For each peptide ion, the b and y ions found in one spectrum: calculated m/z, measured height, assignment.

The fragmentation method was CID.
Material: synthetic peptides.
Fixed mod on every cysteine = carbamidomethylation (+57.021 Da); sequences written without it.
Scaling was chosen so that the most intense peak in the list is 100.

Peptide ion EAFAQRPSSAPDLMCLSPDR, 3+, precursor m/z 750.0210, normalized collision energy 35
290.146 3 y_2
294.161 2 y_5++
348.155 3 b_3
352.180 1 b_6++
374.176 10 y_6++
387.199 47 y_3
400.706 8 b_7++
419.193 3 b_4
439.697 6 y_7++
444.222 7 b_8++
474.231 86 y_4
487.738 5 b_9++
496.239 5 y_8++
523.257 16 b_10++
547.251 4 b_5
553.752 3 y_9++
571.783 7 b_11++
587.315 41 y_5
602.278 69 y_10++
629.297 9 b_12++
637.797 19 y_11++
681.313 5 y_12++
685.839 100 b_13++
703.352 17 b_6
724.829 5 y_13++
773.355 24 y_14++
800.405 3 b_7
831.374 29 b_15++
851.406 27 y_15++
878.386 42 y_7
887.437 37 b_8
915.435 22 y_16++
931.432 31 b_17++
950.954 22 y_17++
974.469 8 b_9
979.959 3 b_18++
991.470 9 y_8
1024.488 41 y_18++
1037.472 6 b_19++
1045.506 54 b_10
1060.007 3 y_19++
1106.497 5 y_9
1142.559 2 b_11
1203.550 28 y_10
1257.586 4 b_12
1274.587 2 y_11
1370.670 5 b_13
1501.710 3 b_14

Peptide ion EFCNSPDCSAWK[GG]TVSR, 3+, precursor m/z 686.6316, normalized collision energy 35
262.151 7 y_2
277.118 2 b_2
352.706 15 y_5++
361.219 6 y_3
437.149 6 b_3
445.746 21 y_6++
462.267 28 y_4
481.264 10 y_7++
524.780 3 y_8++
551.192 5 b_4
604.796 12 y_9++
638.224 12 b_5
662.309 7 y_10++
704.405 6 y_5
710.836 100 y_11++
735.277 2 b_6
754.352 53 y_12++
798.814 4 b_12++
811.373 81 y_13++
849.338 3 b_13++
850.304 4 b_7
890.484 6 y_6
891.388 36 y_14++
942.388 3 b_15++
961.521 1 y_7
964.923 1 y_15++
1097.366 1 b_9
1168.403 1 b_10

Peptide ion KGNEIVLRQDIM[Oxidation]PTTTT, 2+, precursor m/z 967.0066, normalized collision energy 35
520.261 56 y_5
542.293 8 b_5
641.362 12 b_6
667.297 20 y_6
707.380 16 b_12++
754.446 16 b_7
755.906 8 b_13++
780.381 12 y_7
806.430 28 b_14++
856.954 28 b_15++
895.408 8 y_8
902.959 4 y_16++
907.477 72 b_16++
910.547 16 b_8
1038.605 12 b_9
1153.632 72 b_10
1179.567 20 y_10
1266.716 64 b_11
1292.651 16 y_11
1391.720 12 y_12
1413.752 100 b_12
1504.804 4 y_13

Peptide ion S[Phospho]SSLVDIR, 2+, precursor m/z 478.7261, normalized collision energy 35
175.119 13 y_1
251.653 1 y_4++
255.038 6 b_2
288.203 100 y_2
342.070 15 b_3
351.711 4 y_6++
395.227 3 y_7++
403.230 38 y_3
455.154 23 b_4
502.298 25 y_4
554.222 16 b_5
615.382 8 y_5
669.249 31 b_6
702.414 9 y_6
782.333 5 b_7

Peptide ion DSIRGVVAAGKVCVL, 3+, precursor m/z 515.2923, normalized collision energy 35
231.170 4 y_2
314.674 2 b_6++
338.197 1 y_6++
364.208 11 b_7++
373.715 9 y_7++
391.201 7 y_3
399.727 33 b_8++
409.234 21 y_8++
435.246 77 b_9++
458.768 19 y_9++
463.756 6 b_10++
472.251 13 b_4
490.269 4 y_4
527.804 3 b_11++
577.338 6 b_12++
618.364 4 y_5
628.341 8 b_6
657.353 31 b_13++
671.405 4 y_13++
675.386 50 y_6
706.888 100 b_14++
714.921 2 y_14++
727.410 15 b_7
746.423 15 y_7
798.447 10 b_8
817.460 8 y_8
869.484 4 b_9
916.528 1 y_9
926.505 1 b_10

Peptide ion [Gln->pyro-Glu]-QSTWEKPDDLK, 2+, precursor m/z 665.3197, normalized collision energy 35
260.197 38 y_2
375.224 10 y_3
422.724 2 y_7++
486.198 16 b_4
490.251 2 y_4
515.764 5 y_8++
566.288 4 y_9++
587.304 48 y_5
592.267 2 b_10++
615.241 8 b_5
715.398 30 y_6
844.441 15 y_7
955.416 16 b_8
1030.520 2 y_8
1070.443 100 b_9
1183.527 5 b_10

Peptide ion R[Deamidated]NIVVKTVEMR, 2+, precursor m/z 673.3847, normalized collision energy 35
306.159 12 y_2
385.219 3 b_3
435.202 2 y_3
456.287 2 b_8++
481.279 2 y_8++
484.288 2 b_4
534.270 3 y_4
537.821 3 y_9++
583.356 2 b_5
586.329 3 b_10++
594.842 100 y_10++
635.318 8 y_5
763.413 8 y_6
862.482 12 y_7
961.550 9 y_8
1040.610 7 b_9
1074.634 3 y_9
1188.677 3 y_10

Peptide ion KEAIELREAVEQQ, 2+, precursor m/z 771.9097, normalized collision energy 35
258.145 13 b_2
275.135 7 y_2
329.182 2 b_3
404.178 4 y_3
442.266 6 b_4
485.272 1 b_8++
503.246 7 y_4
551.280 1 y_9++
570.325 10 b_10++
571.309 12 b_5
574.283 4 y_5
607.822 4 y_10++
634.846 18 b_11++
643.341 22 y_11++
684.393 17 b_6
698.875 100 b_12++
703.326 3 y_6
707.862 16 y_12++
840.494 11 b_7
859.427 17 y_7
969.536 11 b_8
972.511 35 y_8
1040.573 33 b_9
1101.553 30 y_9
1139.642 78 b_10
1214.638 9 y_10
1268.684 52 b_11
1285.675 23 y_11
1396.743 15 b_12
1414.717 17 y_12

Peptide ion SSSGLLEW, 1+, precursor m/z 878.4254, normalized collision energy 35
334.140 3 y_2
432.209 11 b_5
447.224 13 y_3
545.293 48 b_6
560.308 4 y_4
617.329 5 y_5
674.336 100 b_7
704.361 19 y_6

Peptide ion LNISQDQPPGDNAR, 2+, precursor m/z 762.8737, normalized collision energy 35
228.134 2 b_2
341.218 2 b_3
360.199 3 y_3
428.250 1 b_4
532.247 1 y_5
556.309 2 b_5
592.768 2 y_11++
629.300 9 y_6
649.310 7 y_12++
671.336 10 b_6
706.332 1 y_13++
726.353 100 y_7
799.394 33 b_7
854.411 12 y_8
896.447 2 b_8
969.438 9 y_9
1097.497 4 y_10
1165.548 2 b_11
1184.529 10 y_11
1350.628 2 b_13

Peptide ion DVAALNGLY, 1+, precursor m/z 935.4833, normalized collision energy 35
286.140 1 b_3
357.177 4 b_4
466.230 4 y_4
470.261 10 b_5
579.314 7 y_5
584.304 11 b_6
641.325 21 b_7
650.351 11 y_6
721.388 10 y_7
754.409 100 b_8

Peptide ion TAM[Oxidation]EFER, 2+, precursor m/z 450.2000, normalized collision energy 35
173.092 26 b_2
175.119 8 y_1
304.162 9 y_2
320.127 5 b_3
364.158 65 y_5++
399.676 18 y_6++
580.273 40 y_4
596.238 4 b_5
725.281 5 b_6
727.308 100 y_5
798.345 3 y_6

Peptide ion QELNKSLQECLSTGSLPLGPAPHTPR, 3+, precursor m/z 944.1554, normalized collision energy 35
272.172 2 y_2
339.688 1 y_6++
371.193 1 b_3
373.219 3 y_3
388.214 2 y_7++
416.725 3 y_8++
473.267 2 y_9++
485.235 2 b_4
510.278 4 y_4
521.793 22 y_10++
535.777 2 b_9++
578.335 5 y_11++
607.331 14 y_5
613.330 3 b_5
621.851 1 y_12++
650.362 4 y_13++
672.335 5 b_11++
678.368 2 y_6
700.362 4 b_6
715.851 2 b_12++
744.402 5 y_15++
766.375 4 b_13++
775.421 25 y_7
794.885 6 b_14++
800.944 3 y_16++
813.446 5 b_7
832.442 25 y_8
838.401 5 b_15++
880.959 14 y_17++
894.943 8 b_16++
1000.012 3 b_18++
1009.510 4 y_19++
1028.523 3 b_19++
1042.579 100 y_10
1066.052 2 y_20++
1070.548 5 b_9
1077.049 3 b_20++
1109.568 16 y_21++
1112.568 4 b_21++
1155.663 7 y_11
1173.615 3 y_22++
1229.623 5 b_23++
1230.578 10 b_10
1242.695 5 y_12
1280.147 7 b_24++
1287.179 6 y_24++
1299.717 8 y_13
1328.674 3 b_25++
1343.662 3 b_11
1351.700 1 y_25++
1400.765 3 y_14
1430.694 2 b_12
1487.797 3 y_15
1788.880 3 b_16

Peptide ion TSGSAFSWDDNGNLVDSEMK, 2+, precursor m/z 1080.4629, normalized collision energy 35
333.140 2 b_4
404.178 4 b_5
407.196 4 y_3
494.228 30 y_4
551.246 8 b_6
609.255 68 y_5
611.274 3 y_11++
638.278 7 b_7
668.788 1 y_12++
708.323 46 y_6
761.828 4 y_13++
805.344 3 y_14++
821.407 27 y_7
824.357 11 b_8
878.878 12 y_15++
914.396 8 y_16++
935.450 16 y_8
939.384 28 b_9
957.912 4 y_17++
986.423 43 y_18++
992.472 40 y_9
1029.939 5 y_19++
1054.411 38 b_10
1106.515 46 y_10
1168.454 8 b_11
1221.542 69 y_11
1225.476 4 b_12
1336.568 100 y_12
1339.519 7 b_13
1452.603 14 b_14
1522.648 60 y_13
1551.671 21 b_15
1609.680 86 y_14
1666.698 18 b_16
1753.730 2 b_17
1756.748 32 y_15
1827.785 5 y_16
1882.773 4 b_18
1914.817 1 y_17